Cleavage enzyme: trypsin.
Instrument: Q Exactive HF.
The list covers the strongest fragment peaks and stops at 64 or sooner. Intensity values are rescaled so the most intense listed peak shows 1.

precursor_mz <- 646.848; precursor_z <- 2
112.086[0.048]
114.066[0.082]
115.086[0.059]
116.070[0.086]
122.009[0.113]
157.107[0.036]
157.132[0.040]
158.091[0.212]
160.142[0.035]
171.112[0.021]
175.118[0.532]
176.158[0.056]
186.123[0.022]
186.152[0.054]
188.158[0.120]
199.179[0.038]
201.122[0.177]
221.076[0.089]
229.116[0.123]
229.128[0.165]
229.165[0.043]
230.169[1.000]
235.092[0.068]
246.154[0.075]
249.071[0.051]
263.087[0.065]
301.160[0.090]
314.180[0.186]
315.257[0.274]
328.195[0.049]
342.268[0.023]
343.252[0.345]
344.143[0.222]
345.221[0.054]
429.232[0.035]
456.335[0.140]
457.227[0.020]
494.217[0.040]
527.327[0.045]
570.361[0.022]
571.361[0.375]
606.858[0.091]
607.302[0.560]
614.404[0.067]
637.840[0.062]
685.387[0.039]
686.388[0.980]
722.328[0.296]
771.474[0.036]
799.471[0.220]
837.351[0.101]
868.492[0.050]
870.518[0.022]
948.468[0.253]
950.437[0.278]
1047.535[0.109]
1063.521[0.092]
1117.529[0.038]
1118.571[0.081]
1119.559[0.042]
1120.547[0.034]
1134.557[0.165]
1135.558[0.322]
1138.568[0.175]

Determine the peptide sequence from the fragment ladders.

The neutral mass calculated from the precursor m/z 646.848 and charge 2+ is 1291.681 Da.

With water plus a proton (19.018) as the starting point, the y ladder from the C-terminus reads:
y1 175.118: +156.100 = R
y2 246.154: +71.036 = A
y3 345.221: +99.067 = V
y4 494.217: +148.996 = C(+45.99)
y5 607.302: +113.085 = L/I
y6 722.328: +115.026 = D
y7 837.351: +115.023 = D
y8 950.437: +113.086 = L/I
Gap between the last y ion and the whole peptide (MH+): 342.25 = L/I with the terminal +229.16

Here is the b series, read from the N-terminus and starting from a proton (1.007):
b1 343.252: +342.245 = L/I with the terminal +229.16
b2 456.335: +113.083 = L/I
b3 571.361: +115.026 = D
b4 686.388: +115.027 = D
b5 799.471: +113.083 = L/I
b6 948.468: +148.997 = C(+45.99)
b7 1047.535: +99.067 = V
b8 1118.571: +71.036 = A
What remains between the final b ion and the whole peptide (MH+, less water)? 156.11 = R

(+229.16)-ILDDIC(+45.99)VAR matches; calculated mass 1291.683 Da. The ladders do not distinguish L from I.

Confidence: 99%
Peaks accounted for:
* 112.086 = imm R-NH3
* 157.107 = y1-H2O
* 158.091 = y1-NH3
* 171.112 = int. VA
* 175.118 = y1
* 201.122 = int. LD-CO
* 221.076 = int. C(+45.99)V-CO
* 229.116 = int. LD
* 229.128 = y2-NH3
* 230.169 = cleaved tag
* 235.092 = int. IC(+45.99)-CO
* 246.154 = y2
* 249.071 = int. C(+45.99)V
* 263.087 = int. IC(+45.99)
* 315.257 = a1
* 328.195 = y3-NH3
* 343.252 = b1
* 344.143 = int. LDD
* 345.221 = y3
* 456.335 = b2
* 457.227 = int. LDDI
* 494.217 = y4
* 571.361 = b3
* 607.302 = y5
* 637.840 = precursor-H2O 2+
* 686.388 = b4
* 722.328 = y6
* 771.474 = a5
* 799.471 = b5
* 837.351 = y7
* 948.468 = b6
* 950.437 = y8
* 1047.535 = b7
* 1118.571 = b8